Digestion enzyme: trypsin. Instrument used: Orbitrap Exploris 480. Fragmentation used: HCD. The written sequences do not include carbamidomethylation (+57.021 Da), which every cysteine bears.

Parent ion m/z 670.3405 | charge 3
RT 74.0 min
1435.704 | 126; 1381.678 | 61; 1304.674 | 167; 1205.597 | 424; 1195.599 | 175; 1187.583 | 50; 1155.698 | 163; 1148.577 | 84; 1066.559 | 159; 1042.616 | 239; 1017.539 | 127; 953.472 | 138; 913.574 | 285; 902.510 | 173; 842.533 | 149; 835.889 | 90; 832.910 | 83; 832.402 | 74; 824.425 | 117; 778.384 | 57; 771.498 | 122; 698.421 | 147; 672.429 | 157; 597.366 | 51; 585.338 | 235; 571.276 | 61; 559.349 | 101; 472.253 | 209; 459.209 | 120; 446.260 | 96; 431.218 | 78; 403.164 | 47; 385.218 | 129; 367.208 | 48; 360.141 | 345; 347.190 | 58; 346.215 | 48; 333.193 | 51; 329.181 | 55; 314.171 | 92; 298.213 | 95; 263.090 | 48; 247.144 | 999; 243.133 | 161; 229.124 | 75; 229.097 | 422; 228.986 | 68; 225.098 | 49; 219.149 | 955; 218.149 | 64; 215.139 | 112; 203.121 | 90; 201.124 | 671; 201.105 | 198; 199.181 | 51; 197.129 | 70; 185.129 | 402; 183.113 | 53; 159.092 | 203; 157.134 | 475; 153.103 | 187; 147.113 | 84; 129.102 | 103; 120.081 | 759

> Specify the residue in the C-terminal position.
Lysine (K)

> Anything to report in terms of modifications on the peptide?
No, none.

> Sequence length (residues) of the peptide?
18 residues long.

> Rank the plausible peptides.
VFVPMMVGMDGFILSHTK - high, 99%

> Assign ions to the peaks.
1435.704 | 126 y13; 1381.678 | 61 n/a; 1304.674 | 167 y12; 1205.597 | 424 y11; 1195.599 | 175 n/a; 1187.583 | 50 y11-H2O; 1155.698 | 163 n/a; 1148.577 | 84 y10; 1066.559 | 159 n/a; 1042.616 | 239 n/a; 1017.539 | 127 y9; 953.472 | 138 n/a; 913.574 | 285 n/a; 902.510 | 173 y8; 842.533 | 149 n/a; 835.889 | 90 n/a; 832.910 | 83 y15++ iso1; 832.402 | 74 y15++; 824.425 | 117 n/a; 778.384 | 57 n/a; 771.498 | 122 n/a; 698.421 | 147 y6; 672.429 | 157 n/a; 597.366 | 51 n/a; 585.338 | 235 y5; 571.276 | 61 n/a; 559.349 | 101 n/a; 472.253 | 209 y4; 459.209 | 120 int(VPMM); 446.260 | 96 n/a; 431.218 | 78 n/a; 403.164 | 47 int(VGMD); 385.218 | 129 y3; 367.208 | 48 y3-H2O; 360.141 | 345 int(PMM); 347.190 | 58 n/a; 346.215 | 48 b3; 333.193 | 51 n/a; 329.181 | 55 n/a; 314.171 | 92 n/a; 298.213 | 95 n/a; 263.090 | 48 int(MM); 247.144 | 999 b2; 243.133 | 161 n/a; 229.124 | 75 n/a; 229.097 | 422 n/a; 228.986 | 68 n/a; 225.098 | 49 int(SH); 219.149 | 955 a2; 218.149 | 64 n/a; 215.139 | 112 n/a; 203.121 | 90 n/a; 201.124 | 671 int(LS); 201.105 | 198 n/a; 199.181 | 51 n/a; 197.129 | 70 int(VP); 185.129 | 402 n/a; 183.113 | 53 int(LS-H2O); 159.092 | 203 n/a; 157.134 | 475 n/a; 153.103 | 187 n/a; 147.113 | 84 y1; 129.102 | 103 y1-H2O; 120.081 | 759 F immonium
Likely also present: DLIDSSWELEFTDKWK, charge 3, m/z 671.33; its peaks: y2 333.193, y6 824.425, y7 953.472, y8 1066.559, y9 1195.599, y10 1381.678